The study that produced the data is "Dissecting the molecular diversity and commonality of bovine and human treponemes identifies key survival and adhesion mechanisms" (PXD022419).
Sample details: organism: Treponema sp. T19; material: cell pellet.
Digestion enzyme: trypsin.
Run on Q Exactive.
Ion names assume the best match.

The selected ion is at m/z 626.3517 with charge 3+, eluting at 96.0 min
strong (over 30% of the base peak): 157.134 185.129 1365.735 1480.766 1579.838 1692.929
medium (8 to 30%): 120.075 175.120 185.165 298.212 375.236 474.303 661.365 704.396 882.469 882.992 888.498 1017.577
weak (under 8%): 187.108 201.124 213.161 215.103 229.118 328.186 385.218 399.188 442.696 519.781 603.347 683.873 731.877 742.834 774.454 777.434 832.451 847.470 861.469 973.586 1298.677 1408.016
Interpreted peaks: 175.12 -> y1 +R; 375.24 -> y3 +LS; 474.30 -> y4 +V; 603.35 -> y5 +E; 704.40 -> y6 +T; 832.45 -> y7 +Q; 1365.74 -> y12; 1480.77 -> y13 +D; 1579.84 -> y14 +V; 1692.93 -> y15 +L; 882.47 -> y16^2 +A; 185.13 -> b2 +LA; 298.21 -> b3 +L; 861.47 -> b8; 731.88 -> y13-H2O^2; 157.13 -> a2; 185.17 -> internal-LV-CO; 187.11 -> internal-VD-CO; 201.12 -> internal-LS; 213.16 -> internal-LV; 215.10 -> internal-VD; 229.12 -> internal-EV; 328.19 -> internal-LVD
Top candidate: LALVDVLDLAQTEVLSR with a sodium ion in place of a proton (+21.982 Da) (unlocalised)
Confidence in the match: 0.90
From protein: Protein-export membrane protein SecF (secF, A0AA87NSH6); Protein positions: 320-336